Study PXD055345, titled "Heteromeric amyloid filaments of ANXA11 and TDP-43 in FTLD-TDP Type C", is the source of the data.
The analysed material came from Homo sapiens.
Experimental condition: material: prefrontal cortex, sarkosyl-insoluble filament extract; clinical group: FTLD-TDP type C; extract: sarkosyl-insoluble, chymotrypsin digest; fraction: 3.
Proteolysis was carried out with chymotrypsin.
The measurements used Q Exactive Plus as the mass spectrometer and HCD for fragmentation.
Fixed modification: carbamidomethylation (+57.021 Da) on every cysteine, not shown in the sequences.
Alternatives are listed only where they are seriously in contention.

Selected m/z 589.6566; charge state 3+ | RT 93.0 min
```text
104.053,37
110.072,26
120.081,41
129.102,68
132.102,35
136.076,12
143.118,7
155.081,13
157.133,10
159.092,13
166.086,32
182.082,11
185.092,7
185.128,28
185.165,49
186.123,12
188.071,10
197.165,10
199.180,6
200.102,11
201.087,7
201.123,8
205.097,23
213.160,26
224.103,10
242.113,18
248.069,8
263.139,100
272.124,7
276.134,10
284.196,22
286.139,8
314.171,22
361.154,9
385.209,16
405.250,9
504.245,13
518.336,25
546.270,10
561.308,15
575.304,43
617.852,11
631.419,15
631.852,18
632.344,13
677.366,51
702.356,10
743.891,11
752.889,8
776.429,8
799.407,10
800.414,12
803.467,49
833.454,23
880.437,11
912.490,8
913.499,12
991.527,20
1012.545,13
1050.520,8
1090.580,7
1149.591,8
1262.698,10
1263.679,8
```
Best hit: KYIIIGDMGVGKSCLL, firm
Calculated mass: 1765.9470 Da
Precursor error: +0.5 ppm
Matched intensity: 28%
Protein's organism: Homo sapiens
Order not fixed by the main ion series: K1-I3, G6-D7, G11-L15
Ion assignments:
mz,ion
677.37,y6
803.47,b7
104.05,immonium M
132.10,y1
518.34,b4
833.45,y8
284.20,internal-IIG
991.53,b9
631.42,b5
136.08,immonium Y
405.25,b3
361.15,internal-SCL
776.43,y7
286.14,internal-IGD
752.89,b14-H2O²⁺